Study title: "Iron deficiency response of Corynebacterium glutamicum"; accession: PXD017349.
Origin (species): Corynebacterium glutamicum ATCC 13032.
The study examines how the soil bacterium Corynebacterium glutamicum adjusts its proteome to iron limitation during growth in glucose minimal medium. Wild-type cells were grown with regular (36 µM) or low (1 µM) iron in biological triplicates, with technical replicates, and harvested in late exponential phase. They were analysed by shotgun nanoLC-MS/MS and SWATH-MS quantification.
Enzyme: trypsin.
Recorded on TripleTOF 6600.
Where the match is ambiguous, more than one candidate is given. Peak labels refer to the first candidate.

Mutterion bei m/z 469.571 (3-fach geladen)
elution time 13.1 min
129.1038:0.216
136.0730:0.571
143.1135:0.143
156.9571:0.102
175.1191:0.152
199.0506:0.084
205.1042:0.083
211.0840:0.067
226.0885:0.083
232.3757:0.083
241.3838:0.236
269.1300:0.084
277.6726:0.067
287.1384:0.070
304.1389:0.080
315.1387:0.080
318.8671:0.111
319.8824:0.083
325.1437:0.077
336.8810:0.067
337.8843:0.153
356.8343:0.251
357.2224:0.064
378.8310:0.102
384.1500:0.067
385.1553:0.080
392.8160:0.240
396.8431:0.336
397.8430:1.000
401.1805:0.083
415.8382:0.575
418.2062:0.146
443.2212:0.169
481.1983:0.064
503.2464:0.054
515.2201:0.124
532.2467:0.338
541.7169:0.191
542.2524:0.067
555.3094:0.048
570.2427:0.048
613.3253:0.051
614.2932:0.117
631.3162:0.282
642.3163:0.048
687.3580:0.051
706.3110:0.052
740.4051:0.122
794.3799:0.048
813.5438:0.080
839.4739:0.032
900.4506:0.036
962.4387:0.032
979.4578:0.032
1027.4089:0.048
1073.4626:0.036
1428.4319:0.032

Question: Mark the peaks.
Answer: y1 +R at 175.12; y3 +NE at 418.21; y4 +N at 532.25; y5 +V at 631.32; y6 +Y at 794.38; y9 +GGA at 979.46; b7 at 613.33; y2-NH3 at 287.14; y3-NH3 at 401.18; y4-NH3 at 515.22; y5-NH3 at 614.29; y9-NH3 at 962.44; immonium Y at 136.07

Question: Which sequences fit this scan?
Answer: AVKEGGAYVNNER (very high, 99%)

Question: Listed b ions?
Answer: b7.

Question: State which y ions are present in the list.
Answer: y1, y3, y4, y5, y6 and y9.

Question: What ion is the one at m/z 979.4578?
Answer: m/z 979.4578 corresponds to y9, i.e. the last 9 residues (GGAYVNNER), charge 1+.

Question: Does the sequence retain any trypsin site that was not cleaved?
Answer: Number missed: 1, directly after K3.